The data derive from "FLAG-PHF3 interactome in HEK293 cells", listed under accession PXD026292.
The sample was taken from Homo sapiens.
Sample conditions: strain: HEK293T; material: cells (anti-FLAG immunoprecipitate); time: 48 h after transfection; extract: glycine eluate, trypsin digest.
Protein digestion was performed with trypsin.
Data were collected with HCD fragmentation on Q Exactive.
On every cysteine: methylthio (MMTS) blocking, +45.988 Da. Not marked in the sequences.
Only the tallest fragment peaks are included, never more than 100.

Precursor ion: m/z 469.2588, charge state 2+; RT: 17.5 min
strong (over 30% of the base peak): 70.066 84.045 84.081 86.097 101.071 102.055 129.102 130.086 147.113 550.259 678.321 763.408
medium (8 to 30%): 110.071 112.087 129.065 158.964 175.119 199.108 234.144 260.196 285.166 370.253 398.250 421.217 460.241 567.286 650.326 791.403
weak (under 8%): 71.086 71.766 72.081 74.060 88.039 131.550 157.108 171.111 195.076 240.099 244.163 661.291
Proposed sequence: RTYEQIK
P(correct): 95%
Mods: none
Formula: C41H68N12O13
Matched intensity: 75%
Bonds covered: 4 of 6
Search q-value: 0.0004
Protein match: Regulation of nuclear pre-mRNA domain-containing protein 1A (RPRD1A, Q96P16)
Position in protein: 138-144
Species: Homo sapiens
Residues whose order the peaks leave open: R1-Y3
Fragment ions:
y1+ +K 147.113
y2+ +I 260.196
b3+ +RTY 421.217
b4+ +E 550.259
b5+ +Q 678.321
b6+ +I 791.403
y1-H2O+ 129.102
y1-NH3+ 130.086
b5-NH3+ 661.291
a5+ 650.326
a6+ 763.408
immonium T 74.060
immonium E-H2O 84.045
immonium K-NH3 84.081
immonium L/I 86.097
immonium Q 101.071
immonium E 102.055
immonium R-NH3 112.087